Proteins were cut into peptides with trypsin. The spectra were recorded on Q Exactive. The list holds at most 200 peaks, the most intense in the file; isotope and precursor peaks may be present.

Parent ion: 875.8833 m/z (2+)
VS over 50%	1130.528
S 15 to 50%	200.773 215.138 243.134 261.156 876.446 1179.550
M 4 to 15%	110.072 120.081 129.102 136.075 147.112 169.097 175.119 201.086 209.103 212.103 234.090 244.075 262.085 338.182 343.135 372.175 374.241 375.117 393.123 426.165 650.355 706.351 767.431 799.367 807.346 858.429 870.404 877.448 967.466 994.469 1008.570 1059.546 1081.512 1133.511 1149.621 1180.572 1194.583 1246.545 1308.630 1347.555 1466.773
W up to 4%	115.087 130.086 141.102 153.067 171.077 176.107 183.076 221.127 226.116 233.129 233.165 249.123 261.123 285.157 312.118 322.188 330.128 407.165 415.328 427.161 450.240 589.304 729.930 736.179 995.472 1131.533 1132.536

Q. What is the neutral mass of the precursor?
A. Mass (neutral) 1749.752 Da, computed as (m/z − 1.00728) × 2.

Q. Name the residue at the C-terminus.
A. R = arginine.

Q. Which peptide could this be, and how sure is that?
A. C[Carbamidomethyl]TMLDPYAGYEGAFR (almost certain)

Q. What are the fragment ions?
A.
mz,ion
120.081,imm(F)
136.075,imm(Y)
175.119,y1+
234.090,a2+
244.075,b2-H2O+
262.085,b2+
322.188,y2+
375.117,b3-H2O+
393.123,b3+
450.240,y4+
799.367,y7+
870.404,y8+
1130.528,y10+
1131.533,y10+ M+1
1132.536,y10+ M+2

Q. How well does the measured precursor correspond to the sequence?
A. The calculated m/z equals 875.8818; accordingly, the error equals +1.7 ppm.

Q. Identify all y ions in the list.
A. y1, y2, y4, y7, y8 and y10.